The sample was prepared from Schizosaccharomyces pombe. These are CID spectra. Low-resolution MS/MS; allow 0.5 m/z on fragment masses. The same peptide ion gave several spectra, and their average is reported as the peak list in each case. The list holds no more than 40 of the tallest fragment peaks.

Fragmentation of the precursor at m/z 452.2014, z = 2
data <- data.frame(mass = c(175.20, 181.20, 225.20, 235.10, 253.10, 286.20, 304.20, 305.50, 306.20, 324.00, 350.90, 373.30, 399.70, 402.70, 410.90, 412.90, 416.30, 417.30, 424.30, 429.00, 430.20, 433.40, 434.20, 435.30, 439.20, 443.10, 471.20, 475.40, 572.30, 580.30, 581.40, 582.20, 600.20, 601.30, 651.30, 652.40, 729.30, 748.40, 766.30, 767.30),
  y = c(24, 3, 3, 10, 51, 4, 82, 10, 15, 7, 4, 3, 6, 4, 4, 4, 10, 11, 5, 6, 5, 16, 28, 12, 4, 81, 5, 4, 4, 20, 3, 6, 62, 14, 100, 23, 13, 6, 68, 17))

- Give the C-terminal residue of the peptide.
  The residue is arginine (R).

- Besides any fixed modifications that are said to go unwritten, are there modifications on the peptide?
  No, there is none to report.

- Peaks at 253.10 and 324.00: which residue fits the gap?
  Gap of 70.90 observed, consistent with residue mass 71.04 for alanine (A).

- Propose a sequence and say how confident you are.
  HDAFEER
Reliability: very high, 99%

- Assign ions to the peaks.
  175.20 y1, 225.20 a2, 235.10 b2-H2O, 253.10 b2, 286.20 y2-H2O, 304.20 y2, 306.20 b3-H2O, 324.00 b3, 433.40 y3, 443.10 precursor-H2O^2, 471.20 b4, 572.30 a5, 580.30 y4, 581.40 y4 isotope, 582.20 b5-H2O, 600.20 b5, 601.30 b5 isotope, 651.30 y5, 652.40 y5 isotope, 729.30 b6, 748.40 y6-H2O, 766.30 y6, 767.30 y6 isotope

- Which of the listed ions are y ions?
  y1, y2, y3, y4, y5 and y6.

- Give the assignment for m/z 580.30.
  m/z 580.30 = y4; the last 4 residues (FEER), charge 1+.

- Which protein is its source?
  FACT complex subunit spt16 (spt16, O94267), residues 1006 to 1012.

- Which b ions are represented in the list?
  b2, b3, b4, b5 and b6.